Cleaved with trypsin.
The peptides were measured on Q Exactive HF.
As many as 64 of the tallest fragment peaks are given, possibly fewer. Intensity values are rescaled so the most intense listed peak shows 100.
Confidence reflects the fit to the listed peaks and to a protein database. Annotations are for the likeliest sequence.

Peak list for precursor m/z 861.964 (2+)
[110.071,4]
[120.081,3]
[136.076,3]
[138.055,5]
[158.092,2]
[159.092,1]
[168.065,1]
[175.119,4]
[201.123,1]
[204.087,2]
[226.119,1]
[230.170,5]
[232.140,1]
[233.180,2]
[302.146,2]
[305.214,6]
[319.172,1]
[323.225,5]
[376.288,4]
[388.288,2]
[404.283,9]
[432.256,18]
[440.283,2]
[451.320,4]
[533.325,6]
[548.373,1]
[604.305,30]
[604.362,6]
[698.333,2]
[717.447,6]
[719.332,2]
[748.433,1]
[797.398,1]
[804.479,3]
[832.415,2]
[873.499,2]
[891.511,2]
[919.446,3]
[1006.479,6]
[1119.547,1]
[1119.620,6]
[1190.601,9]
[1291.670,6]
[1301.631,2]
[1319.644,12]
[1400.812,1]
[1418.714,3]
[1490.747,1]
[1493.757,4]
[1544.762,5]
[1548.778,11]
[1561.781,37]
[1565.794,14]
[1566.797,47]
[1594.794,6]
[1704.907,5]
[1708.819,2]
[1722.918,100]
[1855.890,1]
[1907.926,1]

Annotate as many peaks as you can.
175.12 (y1 +R), 232.14 (y2 +G), 319.17 (y3 +S), 432.26 (y4 +L), 604.31 (y6 +GD), 719.33 (y7 +D), 832.42 (y8 +L), 919.45 (y9 +S), 1006.48 (y10 +S), 1190.60 (y12 +AL), 1319.64 (y13 +E), 404.28 (b1 +[TMTpro]-V), 533.33 (b2 +E), 604.36 (b3 +A), 717.45 (b4 +L), 804.48 (b5 +S), 891.51 (b6 +S), 1119.62 (b8 +LD), 1291.67 (b10 +GD), 158.09 (y1-NH3), 302.15 (y3-NH3), 1301.63 (y13-H2O), 873.50 (b6-H2O), 376.29 (a1), 1722.92 (precursor), 305.21 (whole tag)

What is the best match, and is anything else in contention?
[TMTpro]-VEALSSLDGDLSGR
Assignment confidence: 99%
Not ruled out: none close

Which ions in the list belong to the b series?
b1, b2, b3, b4, b5, b6, b8 and b10.